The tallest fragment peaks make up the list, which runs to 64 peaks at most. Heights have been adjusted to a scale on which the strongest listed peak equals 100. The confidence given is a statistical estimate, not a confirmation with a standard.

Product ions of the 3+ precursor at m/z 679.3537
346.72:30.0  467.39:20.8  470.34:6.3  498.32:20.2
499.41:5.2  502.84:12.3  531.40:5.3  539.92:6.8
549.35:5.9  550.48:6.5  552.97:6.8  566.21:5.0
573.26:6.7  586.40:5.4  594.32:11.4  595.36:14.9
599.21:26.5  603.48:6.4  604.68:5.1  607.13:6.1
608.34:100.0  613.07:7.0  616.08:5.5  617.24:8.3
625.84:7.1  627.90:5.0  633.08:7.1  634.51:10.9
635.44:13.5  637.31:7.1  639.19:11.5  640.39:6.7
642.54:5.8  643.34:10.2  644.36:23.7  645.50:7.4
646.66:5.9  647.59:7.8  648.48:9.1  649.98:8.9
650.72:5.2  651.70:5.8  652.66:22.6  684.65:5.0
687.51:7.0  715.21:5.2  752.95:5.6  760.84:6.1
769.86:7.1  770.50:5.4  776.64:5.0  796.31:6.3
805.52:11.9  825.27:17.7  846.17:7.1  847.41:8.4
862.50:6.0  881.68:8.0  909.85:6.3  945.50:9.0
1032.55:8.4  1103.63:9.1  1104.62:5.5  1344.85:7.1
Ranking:
1) REIVH[Carbamidomethyl]IQAGQC[Carbamidomethyl]GNQIGAK (about even)
2) REIVH[Carbamidomethyl]LQAGQC[Carbamidomethyl]GNQIGAK (about even)
These differ only by I and L, which have the same mass.
Ion assignments under the best match:
346.72,b5^2
467.39,b7^2
498.32,b4
502.84,b8^2
531.40,b9^2
586.40,b10-18^2
595.36,b10^2
687.51,y7
769.86,y14^2
805.52,b6
825.27,b14^2
847.41,y8
881.68,b15^2
945.50,b17^2
1032.55,y10
1103.63,y11
1104.62,y11+i
1344.85,y13

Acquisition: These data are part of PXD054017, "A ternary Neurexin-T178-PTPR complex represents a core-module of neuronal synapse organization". Organisms in this study: Mus musculus and Rattus norvegicus. Experimental condition: material: brain membrane fraction; treatment: affinity purification with anti-RTN4R; method: Orbitrap Elite, CID top10. Protease used: trypsin. MS2 resolution: low (0.5 m/z tolerance).